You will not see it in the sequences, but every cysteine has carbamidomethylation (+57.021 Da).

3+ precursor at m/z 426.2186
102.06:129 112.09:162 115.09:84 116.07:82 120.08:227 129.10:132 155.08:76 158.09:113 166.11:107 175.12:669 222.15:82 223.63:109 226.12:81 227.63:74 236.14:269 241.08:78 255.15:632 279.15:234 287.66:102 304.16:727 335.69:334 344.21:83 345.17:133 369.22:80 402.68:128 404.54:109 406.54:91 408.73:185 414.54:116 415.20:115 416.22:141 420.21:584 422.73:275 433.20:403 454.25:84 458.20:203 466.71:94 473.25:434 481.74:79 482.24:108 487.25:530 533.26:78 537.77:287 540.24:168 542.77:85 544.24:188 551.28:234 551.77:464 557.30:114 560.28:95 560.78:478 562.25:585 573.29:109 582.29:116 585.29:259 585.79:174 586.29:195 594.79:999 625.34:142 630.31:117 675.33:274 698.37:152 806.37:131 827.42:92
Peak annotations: y1+ +R at 175.12; y2+ +E at 304.16; y3+ +E at 433.20; y4+ +E at 562.25; y5+ +L at 675.33; y6+ +M at 806.37; y7++ +R at 481.74; b3++ +ASR at 158.09; b4++ +R at 236.14; b7++ +MLE at 422.73; b8++ +E at 487.25; b9++ +E at 551.77; y3-H2O+ at 415.20; y4-H2O+ at 544.24; y8-NH3++ at 551.28; y9-NH3++ at 594.79; b4-NH3+ at 454.25; b4-NH3++ at 227.63; b5-NH3+ at 585.29; b6-NH3+ at 698.37; b7-NH3+ at 827.42; b9-H2O++ at 542.77; precursor-H2O+++ at 420.21; Imm-E at 102.06; Imm-R-NH3 at 112.09
Possible identities:
* ASRRMLEEER: very high
Modifications: none; Elemental formula: C50H89N19O18S; Calculated mass: 1275.6354 Da; Bonds covered: 7 of 9; Order not shown by the fragments: A1-R3

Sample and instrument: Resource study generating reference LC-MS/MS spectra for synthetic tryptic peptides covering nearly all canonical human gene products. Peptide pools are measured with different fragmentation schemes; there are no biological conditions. The sample: run type: standard. The method of fragmentation was HCD. Source: synthetic peptides.